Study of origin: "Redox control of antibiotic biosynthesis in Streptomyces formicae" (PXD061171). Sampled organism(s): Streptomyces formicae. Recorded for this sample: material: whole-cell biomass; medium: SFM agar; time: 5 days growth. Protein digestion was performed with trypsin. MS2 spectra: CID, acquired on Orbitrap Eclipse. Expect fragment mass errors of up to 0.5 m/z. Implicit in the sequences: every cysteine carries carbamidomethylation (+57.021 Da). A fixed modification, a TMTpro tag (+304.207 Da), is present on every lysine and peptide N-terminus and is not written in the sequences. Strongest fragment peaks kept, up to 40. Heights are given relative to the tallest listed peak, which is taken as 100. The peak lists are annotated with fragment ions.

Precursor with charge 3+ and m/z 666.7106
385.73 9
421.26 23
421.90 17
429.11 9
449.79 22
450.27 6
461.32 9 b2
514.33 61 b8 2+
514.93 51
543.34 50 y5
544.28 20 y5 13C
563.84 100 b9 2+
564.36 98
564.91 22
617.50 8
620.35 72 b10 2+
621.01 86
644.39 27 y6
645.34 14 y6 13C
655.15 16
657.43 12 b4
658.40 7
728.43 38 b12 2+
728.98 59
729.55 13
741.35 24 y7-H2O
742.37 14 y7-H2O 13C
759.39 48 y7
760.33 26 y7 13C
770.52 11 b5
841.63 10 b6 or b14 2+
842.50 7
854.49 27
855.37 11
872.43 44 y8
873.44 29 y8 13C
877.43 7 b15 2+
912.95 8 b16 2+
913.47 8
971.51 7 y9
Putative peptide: GVPVLAGEVIDTPEAAR (confidence 99%)
Molecular formula: C82[13C]7H149N21[15N]2O28; Calculated monoisotopic mass: 1997.1118 Da; Share of listed intensity explained: 56%; Bonds covered: 10 of 16; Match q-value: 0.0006; Protein: Succinate--CoA ligase [ADP-forming] subunit beta (sucC, A0A291QEH8); Protein positions: 16-32